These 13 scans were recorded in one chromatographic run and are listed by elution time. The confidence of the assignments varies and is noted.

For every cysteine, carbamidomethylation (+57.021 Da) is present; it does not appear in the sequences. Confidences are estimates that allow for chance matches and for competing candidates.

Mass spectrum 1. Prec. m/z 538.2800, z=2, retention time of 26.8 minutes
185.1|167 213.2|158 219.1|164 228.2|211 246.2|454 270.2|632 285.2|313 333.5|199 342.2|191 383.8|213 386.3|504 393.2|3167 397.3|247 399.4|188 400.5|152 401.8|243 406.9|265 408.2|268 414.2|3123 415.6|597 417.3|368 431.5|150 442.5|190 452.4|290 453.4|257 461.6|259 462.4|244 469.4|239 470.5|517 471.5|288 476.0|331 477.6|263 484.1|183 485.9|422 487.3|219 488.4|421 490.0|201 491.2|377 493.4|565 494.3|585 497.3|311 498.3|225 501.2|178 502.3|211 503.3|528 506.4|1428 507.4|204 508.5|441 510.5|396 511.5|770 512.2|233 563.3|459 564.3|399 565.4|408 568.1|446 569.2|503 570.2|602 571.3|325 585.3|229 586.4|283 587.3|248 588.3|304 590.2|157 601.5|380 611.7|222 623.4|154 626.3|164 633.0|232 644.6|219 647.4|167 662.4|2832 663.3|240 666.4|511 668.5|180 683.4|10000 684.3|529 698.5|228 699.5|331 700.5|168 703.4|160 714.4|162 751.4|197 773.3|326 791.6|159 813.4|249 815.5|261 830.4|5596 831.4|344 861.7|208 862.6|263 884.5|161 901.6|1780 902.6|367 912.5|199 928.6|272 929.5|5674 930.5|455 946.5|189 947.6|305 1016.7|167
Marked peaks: 246.2 (y2 +VK); 393.2 (y3 +F); 565.4 (y5 +GD); 662.4 (y6 +P); 285.2 (b2 +RQ); 414.2 (b3 +E); 683.4 (b6 +PGD); 830.4 (b7 +F); 929.5 (b8 +V); 228.2 (y2-H2O); 491.2 (y4-NH3); 493.4 (b4-H2O); 494.3 (b4-NH3); 666.4 (b6-NH3); 813.4 (b7-NH3); 386.3 (a3); 901.6 (a8 or y8-H2O); 663.3 (y6 isotope); 684.3 (b6 isotope); 831.4 (b7 isotope); 930.5 (b8 isotope)
Proposed sequence: RQEPGDFVK (secure, 99%)

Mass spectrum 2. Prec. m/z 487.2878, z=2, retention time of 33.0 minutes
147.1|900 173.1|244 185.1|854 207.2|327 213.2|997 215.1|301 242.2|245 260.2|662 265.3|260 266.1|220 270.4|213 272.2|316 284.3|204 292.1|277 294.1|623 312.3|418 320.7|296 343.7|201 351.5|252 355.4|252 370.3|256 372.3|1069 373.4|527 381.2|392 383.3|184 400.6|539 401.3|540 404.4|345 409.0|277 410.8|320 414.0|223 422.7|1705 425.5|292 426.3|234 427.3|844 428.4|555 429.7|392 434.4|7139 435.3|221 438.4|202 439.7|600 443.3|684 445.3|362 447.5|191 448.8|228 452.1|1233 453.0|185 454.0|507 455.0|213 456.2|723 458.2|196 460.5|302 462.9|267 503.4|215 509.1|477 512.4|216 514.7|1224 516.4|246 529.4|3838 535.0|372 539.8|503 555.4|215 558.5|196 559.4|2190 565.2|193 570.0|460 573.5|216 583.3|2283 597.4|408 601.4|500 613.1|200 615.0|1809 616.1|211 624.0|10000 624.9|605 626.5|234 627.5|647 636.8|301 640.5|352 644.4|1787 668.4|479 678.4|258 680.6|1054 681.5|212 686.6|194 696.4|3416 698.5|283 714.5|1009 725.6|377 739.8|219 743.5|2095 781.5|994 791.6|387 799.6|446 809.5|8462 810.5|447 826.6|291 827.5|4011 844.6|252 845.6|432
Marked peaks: 147.1 (y1 +K); 260.2 (y2 +L); 529.4 (y4 +RL); 644.4 (y5 +D); 743.5 (y6 +V); 372.3 (y6++); 844.6 (y7 +T); 422.7 (y7++); 445.3 (b4); 601.4 (b5 +R); 714.5 (b6 +L); 827.5 (b7 +L); 242.2 (y2-H2O); 512.4 (y4-NH3); 213.2 (b2-H2O); 312.3 (b3-H2O); 427.3 (b4-H2O); 583.3 (b5-H2O); 696.4 (b6-H2O); 809.5 (b7-H2O)
Proposed sequence: ETVDRLLK (secure, 98%)

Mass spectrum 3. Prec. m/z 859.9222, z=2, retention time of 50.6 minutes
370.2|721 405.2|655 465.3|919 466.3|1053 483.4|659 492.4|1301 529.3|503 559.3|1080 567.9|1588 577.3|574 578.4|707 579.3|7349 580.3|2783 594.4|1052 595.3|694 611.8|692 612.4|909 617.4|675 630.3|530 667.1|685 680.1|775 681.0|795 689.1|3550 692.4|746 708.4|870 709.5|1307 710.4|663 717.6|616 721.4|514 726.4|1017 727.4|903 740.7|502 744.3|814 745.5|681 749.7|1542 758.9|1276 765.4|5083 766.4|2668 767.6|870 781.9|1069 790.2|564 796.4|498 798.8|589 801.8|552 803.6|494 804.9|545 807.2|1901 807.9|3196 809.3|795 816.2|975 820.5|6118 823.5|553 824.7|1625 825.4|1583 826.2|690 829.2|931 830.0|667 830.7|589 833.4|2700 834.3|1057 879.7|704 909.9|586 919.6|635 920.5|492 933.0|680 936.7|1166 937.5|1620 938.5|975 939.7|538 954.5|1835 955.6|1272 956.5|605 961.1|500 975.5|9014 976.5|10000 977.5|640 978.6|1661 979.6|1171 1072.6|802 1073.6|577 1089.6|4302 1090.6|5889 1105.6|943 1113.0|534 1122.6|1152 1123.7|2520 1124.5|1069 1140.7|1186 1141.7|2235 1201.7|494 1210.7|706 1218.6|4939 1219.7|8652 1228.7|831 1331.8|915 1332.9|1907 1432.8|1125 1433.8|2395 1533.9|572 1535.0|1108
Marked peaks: 405.2 (y4); 492.4 (y5 +S); 579.3 (y6 +S); 765.4 (y7 +W); 975.5 (y9 +PL); 1089.6 (y10 +N); 1218.6 (y11 +E); 1331.8 (y12 +I); 1432.8 (y13 +T); 1533.9 (y14 +T); 630.3 (b6); 744.3 (b7 +N); 954.5 (b9 +PL); 1140.7 (b10 +W); 1201.7 (y11-NH3); 370.2 (b4-H2O); 483.4 (b5-H2O); 612.4 (b6-H2O); 726.4 (b7-H2O); 823.5 (b8-H2O); 937.5 (b9-NH3); 1122.6 (b10-H2O); 1210.7 (b11-NH3); 580.3 (y6 isotope); 766.4 (y7 isotope); 938.5 (b9-NH3 isotope); 955.6 (b9 isotope)
Proposed sequence: GQTTIENPLWSSSGNK (secure, 99%)

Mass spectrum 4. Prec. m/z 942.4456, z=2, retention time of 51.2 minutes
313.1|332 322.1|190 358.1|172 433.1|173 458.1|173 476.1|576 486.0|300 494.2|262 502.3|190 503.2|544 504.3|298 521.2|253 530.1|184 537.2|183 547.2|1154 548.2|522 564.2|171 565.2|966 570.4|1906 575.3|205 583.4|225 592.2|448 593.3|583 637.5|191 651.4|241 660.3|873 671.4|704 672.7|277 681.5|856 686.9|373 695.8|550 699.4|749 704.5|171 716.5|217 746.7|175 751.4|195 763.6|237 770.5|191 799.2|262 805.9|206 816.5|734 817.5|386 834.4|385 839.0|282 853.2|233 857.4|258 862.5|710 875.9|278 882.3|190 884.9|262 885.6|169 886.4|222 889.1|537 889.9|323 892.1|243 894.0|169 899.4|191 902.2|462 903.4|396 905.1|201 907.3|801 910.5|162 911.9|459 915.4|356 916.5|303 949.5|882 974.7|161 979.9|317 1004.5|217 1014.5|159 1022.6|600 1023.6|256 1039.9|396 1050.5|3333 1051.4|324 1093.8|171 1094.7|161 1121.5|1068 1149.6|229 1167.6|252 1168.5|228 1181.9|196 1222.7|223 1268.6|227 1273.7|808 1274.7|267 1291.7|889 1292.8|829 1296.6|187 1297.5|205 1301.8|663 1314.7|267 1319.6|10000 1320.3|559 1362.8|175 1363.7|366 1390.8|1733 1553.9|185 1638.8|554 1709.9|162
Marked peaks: none
Proposed sequence: unknown

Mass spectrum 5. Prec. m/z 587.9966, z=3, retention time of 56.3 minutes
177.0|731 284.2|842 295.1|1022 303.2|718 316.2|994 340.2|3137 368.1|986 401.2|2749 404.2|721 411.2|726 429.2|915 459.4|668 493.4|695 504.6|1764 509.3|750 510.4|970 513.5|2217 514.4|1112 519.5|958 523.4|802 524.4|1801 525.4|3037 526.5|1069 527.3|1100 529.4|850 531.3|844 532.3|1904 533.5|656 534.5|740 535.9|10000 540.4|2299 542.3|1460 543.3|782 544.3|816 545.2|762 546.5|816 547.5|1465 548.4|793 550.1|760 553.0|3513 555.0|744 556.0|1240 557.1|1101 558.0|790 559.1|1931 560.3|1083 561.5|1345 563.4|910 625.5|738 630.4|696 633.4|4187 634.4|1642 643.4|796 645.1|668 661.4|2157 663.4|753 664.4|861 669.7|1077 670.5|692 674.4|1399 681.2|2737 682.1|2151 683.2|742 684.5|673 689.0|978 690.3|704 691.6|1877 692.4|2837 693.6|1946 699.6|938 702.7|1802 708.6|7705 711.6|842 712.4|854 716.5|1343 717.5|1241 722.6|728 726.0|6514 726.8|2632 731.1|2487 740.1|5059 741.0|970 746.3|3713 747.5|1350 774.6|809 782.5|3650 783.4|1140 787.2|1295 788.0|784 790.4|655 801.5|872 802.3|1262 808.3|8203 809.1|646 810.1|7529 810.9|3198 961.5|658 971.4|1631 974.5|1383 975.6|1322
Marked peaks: none
Proposed sequence: unknown

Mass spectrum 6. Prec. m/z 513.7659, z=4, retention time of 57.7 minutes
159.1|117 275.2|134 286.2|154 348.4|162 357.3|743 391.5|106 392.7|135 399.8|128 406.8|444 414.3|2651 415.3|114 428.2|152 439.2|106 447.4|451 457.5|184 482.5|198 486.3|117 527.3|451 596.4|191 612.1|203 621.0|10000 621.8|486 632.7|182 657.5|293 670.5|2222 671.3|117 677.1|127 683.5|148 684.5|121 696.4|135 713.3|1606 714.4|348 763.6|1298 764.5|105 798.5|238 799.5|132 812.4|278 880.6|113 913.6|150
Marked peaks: 621.0 (y10++); 670.5 (y11++ +V); 447.4 (y11+++); 763.6 (y12++ +W); 414.3 (b4); 527.3 (b5 +L); 713.3 (b6 +W); 357.3 (b6++); 812.4 (b7 +V); 406.8 (b7++); 415.3 (b4 isotope); 714.4 (b6 isotope)
Proposed sequence: VADQLWVPDTYFLNDKK (probable, 90%)

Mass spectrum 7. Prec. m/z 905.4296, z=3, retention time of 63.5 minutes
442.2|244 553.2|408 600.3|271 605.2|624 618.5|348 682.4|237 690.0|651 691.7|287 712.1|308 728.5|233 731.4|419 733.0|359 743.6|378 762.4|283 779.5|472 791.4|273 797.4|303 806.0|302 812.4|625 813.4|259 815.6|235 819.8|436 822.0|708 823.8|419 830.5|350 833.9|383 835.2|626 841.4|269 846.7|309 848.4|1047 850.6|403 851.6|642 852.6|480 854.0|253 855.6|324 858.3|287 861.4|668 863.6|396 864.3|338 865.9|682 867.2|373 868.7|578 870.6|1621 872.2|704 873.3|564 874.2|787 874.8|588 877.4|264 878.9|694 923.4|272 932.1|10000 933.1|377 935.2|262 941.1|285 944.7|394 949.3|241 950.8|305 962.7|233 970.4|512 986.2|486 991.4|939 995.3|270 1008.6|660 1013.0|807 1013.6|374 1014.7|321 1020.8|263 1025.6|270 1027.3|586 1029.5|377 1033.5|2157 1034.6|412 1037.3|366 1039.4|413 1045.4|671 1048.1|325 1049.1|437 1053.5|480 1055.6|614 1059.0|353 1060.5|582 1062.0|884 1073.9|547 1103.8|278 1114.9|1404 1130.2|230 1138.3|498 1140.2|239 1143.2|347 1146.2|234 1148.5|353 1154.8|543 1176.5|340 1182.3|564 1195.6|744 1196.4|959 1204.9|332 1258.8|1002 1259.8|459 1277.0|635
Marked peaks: none
Proposed sequence: none found

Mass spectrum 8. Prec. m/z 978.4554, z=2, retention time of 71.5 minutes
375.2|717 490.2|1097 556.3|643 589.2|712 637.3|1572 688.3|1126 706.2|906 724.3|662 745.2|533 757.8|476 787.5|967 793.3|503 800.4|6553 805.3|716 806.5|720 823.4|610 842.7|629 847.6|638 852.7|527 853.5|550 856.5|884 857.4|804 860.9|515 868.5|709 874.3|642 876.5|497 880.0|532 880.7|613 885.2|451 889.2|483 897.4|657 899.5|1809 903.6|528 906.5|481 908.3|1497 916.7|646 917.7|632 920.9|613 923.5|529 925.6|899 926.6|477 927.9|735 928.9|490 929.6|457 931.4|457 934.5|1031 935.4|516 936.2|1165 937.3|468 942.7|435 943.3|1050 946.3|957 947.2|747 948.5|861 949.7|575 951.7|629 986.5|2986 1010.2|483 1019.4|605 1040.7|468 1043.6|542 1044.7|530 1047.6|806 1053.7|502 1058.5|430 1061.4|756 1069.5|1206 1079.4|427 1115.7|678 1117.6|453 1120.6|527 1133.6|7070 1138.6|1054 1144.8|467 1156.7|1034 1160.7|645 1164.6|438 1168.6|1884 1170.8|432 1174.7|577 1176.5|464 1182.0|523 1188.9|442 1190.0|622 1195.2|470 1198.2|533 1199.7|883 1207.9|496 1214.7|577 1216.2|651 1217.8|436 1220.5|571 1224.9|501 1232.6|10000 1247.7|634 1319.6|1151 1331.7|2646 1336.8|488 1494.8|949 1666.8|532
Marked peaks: 375.2 (y3 +LSR); 490.2 (y4 +D); 637.3 (y5 +F); 800.4 (y6 +Y); 899.5 (y7 +V); 986.5 (y8 +S); 1133.6 (y9 +M[Oxidation]); 1232.6 (y10 +V); 1331.7 (y11 +V); 1494.8 (y12 +Y); 927.9 (y16++); 724.3 (b7); 823.4 (b8 +V); 1156.7 (b11 +M[Oxidation]SV); 1319.6 (b12 +Y); 1214.7 (y10-H2O); 706.2 (b7-H2O); 1138.6 (b11-H2O)
Proposed sequence: TTSGDYVVM[Oxidation]SVYFDLSR (secure, 99%)

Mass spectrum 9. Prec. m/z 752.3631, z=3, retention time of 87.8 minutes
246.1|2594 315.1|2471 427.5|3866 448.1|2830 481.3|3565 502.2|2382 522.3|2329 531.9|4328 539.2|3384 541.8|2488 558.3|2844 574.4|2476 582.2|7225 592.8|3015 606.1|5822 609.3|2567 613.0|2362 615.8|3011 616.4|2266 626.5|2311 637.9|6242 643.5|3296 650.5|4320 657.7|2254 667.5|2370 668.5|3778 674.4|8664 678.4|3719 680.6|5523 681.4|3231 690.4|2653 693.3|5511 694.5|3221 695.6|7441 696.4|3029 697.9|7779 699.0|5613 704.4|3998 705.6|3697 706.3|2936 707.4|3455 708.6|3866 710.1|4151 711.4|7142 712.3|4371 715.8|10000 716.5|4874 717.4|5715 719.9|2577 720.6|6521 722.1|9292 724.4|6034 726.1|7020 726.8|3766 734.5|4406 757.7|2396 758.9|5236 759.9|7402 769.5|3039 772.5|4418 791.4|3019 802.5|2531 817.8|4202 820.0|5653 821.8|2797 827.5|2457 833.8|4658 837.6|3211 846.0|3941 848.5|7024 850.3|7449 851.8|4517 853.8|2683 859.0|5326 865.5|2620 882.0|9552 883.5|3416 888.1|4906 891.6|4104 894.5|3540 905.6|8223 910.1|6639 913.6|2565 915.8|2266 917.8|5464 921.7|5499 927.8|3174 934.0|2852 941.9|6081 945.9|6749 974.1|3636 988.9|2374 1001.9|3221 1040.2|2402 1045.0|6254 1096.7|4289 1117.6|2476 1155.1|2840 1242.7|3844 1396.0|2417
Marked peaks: none
Proposed sequence: not identified

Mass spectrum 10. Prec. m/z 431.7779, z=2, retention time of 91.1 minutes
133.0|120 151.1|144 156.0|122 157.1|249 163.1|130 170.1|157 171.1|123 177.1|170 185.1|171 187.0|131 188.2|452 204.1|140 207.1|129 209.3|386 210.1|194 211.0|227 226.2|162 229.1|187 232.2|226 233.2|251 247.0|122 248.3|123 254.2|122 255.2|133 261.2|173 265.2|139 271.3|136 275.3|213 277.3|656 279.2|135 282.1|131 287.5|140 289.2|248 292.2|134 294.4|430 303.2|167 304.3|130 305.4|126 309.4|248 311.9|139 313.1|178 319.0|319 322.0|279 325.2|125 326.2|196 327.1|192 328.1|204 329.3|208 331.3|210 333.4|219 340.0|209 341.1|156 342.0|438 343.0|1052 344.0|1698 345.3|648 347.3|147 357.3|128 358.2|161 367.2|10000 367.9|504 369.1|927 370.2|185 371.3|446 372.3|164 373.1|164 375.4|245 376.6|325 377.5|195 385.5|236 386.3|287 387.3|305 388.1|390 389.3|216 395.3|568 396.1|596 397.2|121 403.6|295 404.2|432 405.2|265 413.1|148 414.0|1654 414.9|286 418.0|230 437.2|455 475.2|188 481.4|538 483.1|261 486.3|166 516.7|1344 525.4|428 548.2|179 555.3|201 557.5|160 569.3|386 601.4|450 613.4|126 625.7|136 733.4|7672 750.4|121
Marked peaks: none
Proposed sequence: not identified

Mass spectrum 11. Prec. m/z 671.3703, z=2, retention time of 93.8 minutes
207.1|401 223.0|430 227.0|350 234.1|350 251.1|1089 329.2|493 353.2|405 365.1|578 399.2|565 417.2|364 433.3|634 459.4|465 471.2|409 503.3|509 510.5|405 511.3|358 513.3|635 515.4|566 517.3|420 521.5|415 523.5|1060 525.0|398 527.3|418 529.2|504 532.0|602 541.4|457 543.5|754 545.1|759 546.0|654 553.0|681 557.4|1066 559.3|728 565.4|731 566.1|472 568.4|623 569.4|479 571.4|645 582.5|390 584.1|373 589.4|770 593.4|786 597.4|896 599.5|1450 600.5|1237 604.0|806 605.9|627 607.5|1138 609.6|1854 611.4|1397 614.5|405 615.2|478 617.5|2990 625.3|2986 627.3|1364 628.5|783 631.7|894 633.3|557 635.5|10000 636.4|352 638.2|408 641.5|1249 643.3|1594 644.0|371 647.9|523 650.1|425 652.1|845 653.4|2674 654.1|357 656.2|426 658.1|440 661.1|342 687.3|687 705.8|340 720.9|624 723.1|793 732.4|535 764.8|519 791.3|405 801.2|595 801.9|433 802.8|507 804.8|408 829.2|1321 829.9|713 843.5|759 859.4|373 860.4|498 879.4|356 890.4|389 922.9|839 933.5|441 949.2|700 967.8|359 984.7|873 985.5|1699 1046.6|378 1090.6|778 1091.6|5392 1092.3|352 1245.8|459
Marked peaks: none
Proposed sequence: none found

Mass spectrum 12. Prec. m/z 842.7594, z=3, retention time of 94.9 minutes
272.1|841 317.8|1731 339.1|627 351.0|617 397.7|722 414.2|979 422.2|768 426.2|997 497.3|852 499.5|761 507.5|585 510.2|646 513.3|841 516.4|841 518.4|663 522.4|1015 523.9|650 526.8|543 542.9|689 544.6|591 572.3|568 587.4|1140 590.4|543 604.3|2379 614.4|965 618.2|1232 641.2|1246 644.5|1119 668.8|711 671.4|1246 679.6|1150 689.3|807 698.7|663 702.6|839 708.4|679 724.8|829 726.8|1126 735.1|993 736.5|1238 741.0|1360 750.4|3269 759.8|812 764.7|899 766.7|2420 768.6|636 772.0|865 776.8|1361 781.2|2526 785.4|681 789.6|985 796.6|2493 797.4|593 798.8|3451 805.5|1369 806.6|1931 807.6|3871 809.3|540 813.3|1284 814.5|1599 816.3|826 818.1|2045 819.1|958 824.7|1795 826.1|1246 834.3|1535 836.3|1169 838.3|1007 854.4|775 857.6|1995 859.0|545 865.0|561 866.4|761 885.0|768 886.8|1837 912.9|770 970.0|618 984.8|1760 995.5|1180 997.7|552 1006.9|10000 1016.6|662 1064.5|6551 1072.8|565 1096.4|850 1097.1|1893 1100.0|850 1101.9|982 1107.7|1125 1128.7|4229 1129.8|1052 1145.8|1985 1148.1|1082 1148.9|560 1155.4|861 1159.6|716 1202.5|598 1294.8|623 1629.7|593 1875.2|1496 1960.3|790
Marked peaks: none
Proposed sequence: no peptide assigned

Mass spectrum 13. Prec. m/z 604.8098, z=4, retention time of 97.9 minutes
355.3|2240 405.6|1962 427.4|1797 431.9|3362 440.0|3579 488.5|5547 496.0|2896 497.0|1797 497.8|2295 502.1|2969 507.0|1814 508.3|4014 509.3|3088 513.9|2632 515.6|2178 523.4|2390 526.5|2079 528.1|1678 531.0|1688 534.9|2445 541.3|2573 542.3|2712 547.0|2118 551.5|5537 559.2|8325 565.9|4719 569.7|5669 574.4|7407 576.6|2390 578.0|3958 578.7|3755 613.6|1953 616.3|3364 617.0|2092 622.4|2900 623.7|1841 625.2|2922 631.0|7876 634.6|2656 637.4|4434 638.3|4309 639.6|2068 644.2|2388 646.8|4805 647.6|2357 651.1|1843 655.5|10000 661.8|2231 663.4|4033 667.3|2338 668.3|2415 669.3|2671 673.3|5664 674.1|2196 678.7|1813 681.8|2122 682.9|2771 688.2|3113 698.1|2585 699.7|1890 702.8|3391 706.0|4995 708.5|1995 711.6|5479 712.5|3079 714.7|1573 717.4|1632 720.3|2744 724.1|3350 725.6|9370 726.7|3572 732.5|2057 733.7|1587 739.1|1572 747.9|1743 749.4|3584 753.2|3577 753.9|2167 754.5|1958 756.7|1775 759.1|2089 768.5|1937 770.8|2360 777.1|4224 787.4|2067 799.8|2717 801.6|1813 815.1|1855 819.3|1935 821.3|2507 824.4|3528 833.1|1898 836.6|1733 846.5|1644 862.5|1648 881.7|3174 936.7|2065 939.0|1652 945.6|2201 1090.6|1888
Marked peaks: none
Proposed sequence: unknown

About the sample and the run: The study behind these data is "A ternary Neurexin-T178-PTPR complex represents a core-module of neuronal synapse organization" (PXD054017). Species in the dataset: Mus musculus and Rattus norvegicus. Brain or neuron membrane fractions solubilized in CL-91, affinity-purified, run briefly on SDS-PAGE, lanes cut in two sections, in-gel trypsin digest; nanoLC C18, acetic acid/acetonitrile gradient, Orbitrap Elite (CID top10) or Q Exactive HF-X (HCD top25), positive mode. Sample details: material: brain membrane fraction; treatment: affinity purification with anti-GBRA1; method: Orbitrap Elite, CID top10. The protease here was trypsin. Fragments were measured at unit resolution, so match them within 0.5 m/z.